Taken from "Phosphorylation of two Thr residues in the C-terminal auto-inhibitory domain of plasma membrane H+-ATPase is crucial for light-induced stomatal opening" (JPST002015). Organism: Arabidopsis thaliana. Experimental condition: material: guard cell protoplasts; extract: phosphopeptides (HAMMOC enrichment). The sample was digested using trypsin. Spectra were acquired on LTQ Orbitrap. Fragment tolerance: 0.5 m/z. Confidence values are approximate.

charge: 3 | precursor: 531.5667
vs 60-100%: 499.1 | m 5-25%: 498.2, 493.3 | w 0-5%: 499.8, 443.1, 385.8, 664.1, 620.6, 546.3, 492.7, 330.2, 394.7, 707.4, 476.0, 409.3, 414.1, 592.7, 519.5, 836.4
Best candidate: S[Phospho]VSHAQDELHSFR (moderate, 70%); or SVS[Phospho]HAQDELHSFR (very low, 25%)
Precursor neutral mass: 1591.678 Da
Fragment assignments under the best match:
y(6)-H2O^2 385.8
p-H3PO4^3 499.1
y(11)^2 664.1
b(7)-H3PO4 707.4
b(8)-H3PO4 836.4